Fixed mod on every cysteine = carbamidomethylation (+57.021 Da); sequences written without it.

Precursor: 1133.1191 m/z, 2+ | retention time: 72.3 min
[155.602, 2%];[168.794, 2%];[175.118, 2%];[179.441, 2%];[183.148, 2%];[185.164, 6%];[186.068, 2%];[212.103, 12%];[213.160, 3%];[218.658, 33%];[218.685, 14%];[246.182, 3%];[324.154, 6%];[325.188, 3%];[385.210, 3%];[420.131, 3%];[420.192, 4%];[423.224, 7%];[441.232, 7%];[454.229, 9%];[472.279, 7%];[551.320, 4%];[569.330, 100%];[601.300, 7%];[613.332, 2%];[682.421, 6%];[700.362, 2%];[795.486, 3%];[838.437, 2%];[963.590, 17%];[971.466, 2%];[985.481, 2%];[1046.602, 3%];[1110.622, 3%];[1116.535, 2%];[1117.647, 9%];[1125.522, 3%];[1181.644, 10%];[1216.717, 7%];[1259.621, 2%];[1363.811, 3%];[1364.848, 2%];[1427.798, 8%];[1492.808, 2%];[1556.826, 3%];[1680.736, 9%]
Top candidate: LVGDPNLEFVAM(ox)PALLPPEVK (very strong, 99%)
Chemical formula: C105H169N23O30S
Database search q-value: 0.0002
Species: Drosophila melanogaster
Neutral mass: 2264.224 Da
Residues the ladder does not order: L1-V2, G3-D4, P5-L7, P13-A14, P18-E19, V20-K21
Peak labels:
y5: 569.330
y9: 963.590
PN internal: 212.103
y11: 1181.644
PNLE internal: 454.229
y13: 1427.798
PPEV internal: 423.224
PNLEF internal: 601.300
y4: 472.279
PPE internal: 324.154
a2: 185.164
y6: 682.421
y5-18: 551.320
PNL internal: 325.188
y14: 1556.826
y7: 795.486
y2: 246.182
b2: 213.160
y10: 1110.622
b4: 385.210
b9: 985.481
b8: 838.437

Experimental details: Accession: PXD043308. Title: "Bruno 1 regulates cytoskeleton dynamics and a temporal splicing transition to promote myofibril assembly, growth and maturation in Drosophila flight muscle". The analysed material came from Drosophila melanogaster. Recorded for this sample: material: flight muscle. Proteolysis was carried out with trypsin. The instrument in this experiment was Q Exactive HF; ions were fragmented by HCD.